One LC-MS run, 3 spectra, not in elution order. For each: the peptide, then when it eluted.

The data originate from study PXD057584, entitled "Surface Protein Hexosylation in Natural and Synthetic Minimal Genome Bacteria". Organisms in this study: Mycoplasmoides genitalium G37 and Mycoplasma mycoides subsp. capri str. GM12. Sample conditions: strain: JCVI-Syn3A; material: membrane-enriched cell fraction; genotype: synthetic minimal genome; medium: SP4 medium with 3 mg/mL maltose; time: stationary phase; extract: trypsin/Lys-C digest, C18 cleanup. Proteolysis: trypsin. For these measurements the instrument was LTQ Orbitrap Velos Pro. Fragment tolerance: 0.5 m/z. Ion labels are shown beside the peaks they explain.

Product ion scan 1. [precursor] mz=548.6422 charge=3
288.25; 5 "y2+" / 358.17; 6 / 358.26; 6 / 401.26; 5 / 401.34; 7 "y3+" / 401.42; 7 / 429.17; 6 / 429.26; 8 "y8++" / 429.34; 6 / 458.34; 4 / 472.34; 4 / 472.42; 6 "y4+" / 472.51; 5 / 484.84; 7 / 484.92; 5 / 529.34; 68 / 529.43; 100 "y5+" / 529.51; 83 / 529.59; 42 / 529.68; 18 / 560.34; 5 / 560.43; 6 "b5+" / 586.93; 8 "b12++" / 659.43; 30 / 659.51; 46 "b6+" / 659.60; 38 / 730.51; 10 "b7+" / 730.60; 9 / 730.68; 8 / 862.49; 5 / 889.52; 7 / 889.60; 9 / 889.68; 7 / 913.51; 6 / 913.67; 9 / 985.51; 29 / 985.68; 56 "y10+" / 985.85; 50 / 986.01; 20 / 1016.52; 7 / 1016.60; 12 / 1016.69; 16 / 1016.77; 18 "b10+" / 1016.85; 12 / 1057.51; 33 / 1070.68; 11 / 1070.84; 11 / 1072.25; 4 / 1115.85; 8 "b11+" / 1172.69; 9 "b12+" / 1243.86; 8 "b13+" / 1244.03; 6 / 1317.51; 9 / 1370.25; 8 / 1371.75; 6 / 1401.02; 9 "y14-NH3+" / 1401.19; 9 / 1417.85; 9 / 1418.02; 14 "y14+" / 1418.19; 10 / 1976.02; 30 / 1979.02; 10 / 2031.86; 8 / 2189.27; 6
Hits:
* LLDFAVAGDNVGALLR - 99%
RT (min): 103.6

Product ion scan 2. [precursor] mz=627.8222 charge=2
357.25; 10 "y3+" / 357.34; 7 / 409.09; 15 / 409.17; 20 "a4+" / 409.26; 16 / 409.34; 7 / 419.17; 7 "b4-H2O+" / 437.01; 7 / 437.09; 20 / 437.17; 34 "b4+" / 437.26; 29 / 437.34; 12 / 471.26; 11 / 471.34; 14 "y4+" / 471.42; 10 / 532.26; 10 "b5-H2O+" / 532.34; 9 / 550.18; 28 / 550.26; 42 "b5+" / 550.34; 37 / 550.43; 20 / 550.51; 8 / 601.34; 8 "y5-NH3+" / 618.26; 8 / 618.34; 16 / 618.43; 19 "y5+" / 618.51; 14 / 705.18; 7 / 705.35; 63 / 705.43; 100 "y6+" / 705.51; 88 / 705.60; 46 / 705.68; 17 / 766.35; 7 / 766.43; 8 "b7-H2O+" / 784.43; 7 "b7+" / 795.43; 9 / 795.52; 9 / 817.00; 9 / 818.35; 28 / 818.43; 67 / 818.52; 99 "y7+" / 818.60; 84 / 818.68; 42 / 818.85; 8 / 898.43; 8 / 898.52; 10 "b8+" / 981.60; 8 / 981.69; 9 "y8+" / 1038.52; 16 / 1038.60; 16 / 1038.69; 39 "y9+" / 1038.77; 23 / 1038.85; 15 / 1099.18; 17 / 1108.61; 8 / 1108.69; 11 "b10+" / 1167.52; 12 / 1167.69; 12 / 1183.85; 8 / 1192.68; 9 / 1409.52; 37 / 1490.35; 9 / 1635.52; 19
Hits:
* DTGYISFNPLK - 99%
RT (min): 77.5

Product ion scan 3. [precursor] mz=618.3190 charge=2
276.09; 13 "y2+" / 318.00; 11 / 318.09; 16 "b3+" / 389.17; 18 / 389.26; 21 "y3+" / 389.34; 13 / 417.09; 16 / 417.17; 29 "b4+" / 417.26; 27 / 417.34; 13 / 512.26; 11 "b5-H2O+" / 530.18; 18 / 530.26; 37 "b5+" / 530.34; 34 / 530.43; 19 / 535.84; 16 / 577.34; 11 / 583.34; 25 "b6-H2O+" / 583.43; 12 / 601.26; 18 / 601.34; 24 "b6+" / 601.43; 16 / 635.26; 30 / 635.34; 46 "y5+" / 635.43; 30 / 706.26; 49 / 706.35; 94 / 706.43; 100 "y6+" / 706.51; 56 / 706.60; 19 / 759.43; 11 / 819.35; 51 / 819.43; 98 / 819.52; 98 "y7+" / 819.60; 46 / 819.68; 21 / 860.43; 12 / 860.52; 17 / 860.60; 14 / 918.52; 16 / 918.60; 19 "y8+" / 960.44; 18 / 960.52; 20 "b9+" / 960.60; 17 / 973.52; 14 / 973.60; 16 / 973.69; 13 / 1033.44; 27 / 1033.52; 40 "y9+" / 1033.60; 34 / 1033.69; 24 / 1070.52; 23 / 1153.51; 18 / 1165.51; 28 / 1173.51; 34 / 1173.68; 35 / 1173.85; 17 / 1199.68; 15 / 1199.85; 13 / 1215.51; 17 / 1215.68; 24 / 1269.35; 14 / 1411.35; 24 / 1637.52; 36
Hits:
* TTDVIADMLTR - 99%
RT (min): 81.2